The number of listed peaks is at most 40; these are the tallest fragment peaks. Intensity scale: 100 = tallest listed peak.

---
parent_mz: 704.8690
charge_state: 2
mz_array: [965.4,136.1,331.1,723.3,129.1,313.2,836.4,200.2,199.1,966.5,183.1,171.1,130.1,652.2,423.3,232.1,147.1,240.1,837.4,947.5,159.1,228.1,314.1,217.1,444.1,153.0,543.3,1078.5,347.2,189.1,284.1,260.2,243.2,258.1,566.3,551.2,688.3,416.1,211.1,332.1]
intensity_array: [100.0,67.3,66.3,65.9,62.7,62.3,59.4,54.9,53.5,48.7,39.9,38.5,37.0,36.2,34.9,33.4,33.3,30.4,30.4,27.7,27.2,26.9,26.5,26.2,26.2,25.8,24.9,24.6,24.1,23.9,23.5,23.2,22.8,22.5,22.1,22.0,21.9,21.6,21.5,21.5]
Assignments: 147.1 y1 | 260.2 y2 | 423.3 y3 | 551.2 y4 | 652.2 y5 | 723.3 y6 | 836.4 y7 | 965.4 y8 | 1078.5 y9 | 217.1 b2 | 331.1 b3 | 444.1 b4 | 129.1 y1-H2O | 243.2 y2-NH3 | 947.5 y8-H2O | 199.1 b2-H2O | 313.2 b3-H2O | 189.1 a2 | 416.1 a4 | 136.1 imm. Y | 837.4 y7 isotope | 966.5 y8 isotope
Proposed peptide: N[Deamidated]TNIEIATQYIK, 0.98
Mods: deamidation on N1 | Elemental formula: C62H101N15O22 | Backbone bonds with an ion: 10 of 11

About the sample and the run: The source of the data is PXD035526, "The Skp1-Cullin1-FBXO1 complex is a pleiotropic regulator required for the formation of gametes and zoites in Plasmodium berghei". Organism(s): Plasmodium berghei anka. Sample conditions: strain: ANKA; extract: anti-HA co-immunoprecipitation. Fragment tolerance: 0.5 m/z.